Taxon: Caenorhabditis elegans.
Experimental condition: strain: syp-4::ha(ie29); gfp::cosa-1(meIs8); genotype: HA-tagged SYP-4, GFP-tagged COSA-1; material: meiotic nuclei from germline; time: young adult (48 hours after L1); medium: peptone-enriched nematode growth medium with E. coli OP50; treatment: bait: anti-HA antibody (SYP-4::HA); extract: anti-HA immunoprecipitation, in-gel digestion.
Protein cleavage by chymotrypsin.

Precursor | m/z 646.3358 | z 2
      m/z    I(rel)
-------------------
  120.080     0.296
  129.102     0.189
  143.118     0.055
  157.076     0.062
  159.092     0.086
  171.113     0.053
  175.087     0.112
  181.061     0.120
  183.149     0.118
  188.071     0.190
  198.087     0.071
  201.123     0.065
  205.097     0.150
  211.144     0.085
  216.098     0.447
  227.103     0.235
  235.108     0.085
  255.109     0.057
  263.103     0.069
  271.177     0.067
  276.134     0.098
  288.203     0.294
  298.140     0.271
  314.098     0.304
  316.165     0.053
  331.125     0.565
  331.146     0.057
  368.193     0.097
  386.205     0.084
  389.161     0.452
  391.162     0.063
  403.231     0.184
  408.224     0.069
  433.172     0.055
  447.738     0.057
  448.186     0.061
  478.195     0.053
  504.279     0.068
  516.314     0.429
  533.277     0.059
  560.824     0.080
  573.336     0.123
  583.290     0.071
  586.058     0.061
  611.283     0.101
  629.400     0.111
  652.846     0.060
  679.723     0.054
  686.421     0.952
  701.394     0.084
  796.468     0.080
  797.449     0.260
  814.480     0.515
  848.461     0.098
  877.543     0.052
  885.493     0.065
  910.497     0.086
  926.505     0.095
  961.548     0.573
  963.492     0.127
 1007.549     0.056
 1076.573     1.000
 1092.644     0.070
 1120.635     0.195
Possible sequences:
* SQDFQGILDRL	0.99
Modified residues: none
Calculated monoisotopic mass: 1290.6568 Da
Precursor error: +0.2 ppm
Share of listed intensity explained: 62%
Bond coverage: 8 of 10
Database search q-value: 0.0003
From protein: ATP-dependent RNA helicase cgh-1 (cgh-1, Q95YF3)
Residues: 199-209
Precursor neutral mass: 1290.657 Da
Order taken from the database: S1-Q2, R10-L11
Peak assignments: Imm-F 120.080 | internal GI-28 143.118 | internal GI 171.113 | b(2)-18 198.087 | b(2) 216.098 | internal DF-28 235.108 | internal DF 263.103 | y(2)-17 271.177 | internal FQ 276.134 | y(2) 288.203 | b(3)-17 314.098 | b(3) 331.125 | y(3)-17 386.205 | internal QDF 391.162 | y(3) 403.231 | internal DFQG 448.186 | b(4) 478.195 | y(4) 516.314 | y(5) 629.400 | y(6) 686.421 | y(7)-18 796.468 | y(7)-17 797.449 | y(7) 814.480 | y(8) 961.548 | y(9) 1076.573